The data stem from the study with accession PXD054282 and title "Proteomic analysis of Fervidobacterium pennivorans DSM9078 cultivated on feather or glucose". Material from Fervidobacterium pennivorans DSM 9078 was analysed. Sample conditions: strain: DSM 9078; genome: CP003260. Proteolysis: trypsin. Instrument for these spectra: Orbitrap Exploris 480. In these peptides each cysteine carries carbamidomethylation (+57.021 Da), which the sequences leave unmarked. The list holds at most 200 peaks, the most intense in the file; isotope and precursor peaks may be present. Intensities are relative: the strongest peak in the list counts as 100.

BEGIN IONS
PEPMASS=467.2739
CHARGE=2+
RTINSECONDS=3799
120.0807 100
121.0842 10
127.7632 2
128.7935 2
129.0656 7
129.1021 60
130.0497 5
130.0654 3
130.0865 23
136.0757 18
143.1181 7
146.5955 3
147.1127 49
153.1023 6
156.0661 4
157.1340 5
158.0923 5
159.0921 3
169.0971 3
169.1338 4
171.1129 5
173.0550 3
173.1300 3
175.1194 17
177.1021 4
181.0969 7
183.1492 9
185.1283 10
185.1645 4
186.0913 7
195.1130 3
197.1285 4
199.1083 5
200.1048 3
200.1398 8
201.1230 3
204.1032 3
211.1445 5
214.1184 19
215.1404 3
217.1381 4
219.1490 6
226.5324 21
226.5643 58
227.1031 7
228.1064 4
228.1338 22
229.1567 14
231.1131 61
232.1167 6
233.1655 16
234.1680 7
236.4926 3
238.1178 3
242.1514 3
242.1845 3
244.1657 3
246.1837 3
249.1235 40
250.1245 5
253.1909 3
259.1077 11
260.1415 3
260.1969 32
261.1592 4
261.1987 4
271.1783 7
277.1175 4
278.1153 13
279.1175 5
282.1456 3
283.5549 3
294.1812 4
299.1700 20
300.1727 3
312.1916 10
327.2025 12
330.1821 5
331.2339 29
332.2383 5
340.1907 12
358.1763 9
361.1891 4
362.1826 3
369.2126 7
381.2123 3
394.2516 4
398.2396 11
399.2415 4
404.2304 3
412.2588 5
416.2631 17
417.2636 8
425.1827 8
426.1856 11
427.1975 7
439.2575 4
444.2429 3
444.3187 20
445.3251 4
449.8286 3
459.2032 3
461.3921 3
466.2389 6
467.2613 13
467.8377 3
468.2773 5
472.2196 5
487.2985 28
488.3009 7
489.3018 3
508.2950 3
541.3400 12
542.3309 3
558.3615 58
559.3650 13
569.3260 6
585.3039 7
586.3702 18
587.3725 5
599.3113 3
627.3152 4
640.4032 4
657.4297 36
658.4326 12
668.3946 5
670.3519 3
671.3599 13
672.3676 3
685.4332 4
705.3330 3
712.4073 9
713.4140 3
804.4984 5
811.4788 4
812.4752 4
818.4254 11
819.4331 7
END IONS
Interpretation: EFVNLALK
Conf.: 0.99
Modifications: none
Molecular formula: C44H72N10O12
Intensity explained: 44%
Bond coverage: 7 of 7
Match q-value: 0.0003
Taxon: Fervidobacterium pennivorans
Termini: one end was not made by the enzyme
Stretches of unproven order: none
Annotation: 120.0807 imm F, 121.0842 imm F iso1, 129.1021 y1-H2O, 130.0865 y1-NH3, 147.1127 y1, 242.1845 y2-H2O, 249.1235 a2, 250.1245 a2 iso1, 259.1077 b2-H2O, 260.1969 y2, 261.1987 y2 iso1, 277.1175 b2, 299.1700 internal NLA, 300.1727 internal NLA iso1, 327.2025 internal VNL, 331.2339 y3, 332.2383 y3 iso1, 358.1763 b3-H2O, 361.1891 internal FVN, 398.2396 internal VNLA, 399.2415 internal VNLA iso1, 412.2588 internal NLAL, 444.3187 y4, 445.3251 y4 iso1, 472.2196 b4-H2O, 541.3400 y5-NH3, 558.3615 y5, 559.3650 y5 iso1, 585.3039 b5-H2O, 640.4032 y6-NH3, 657.4297 y6, 658.4326 y6 iso1, 804.4984 y7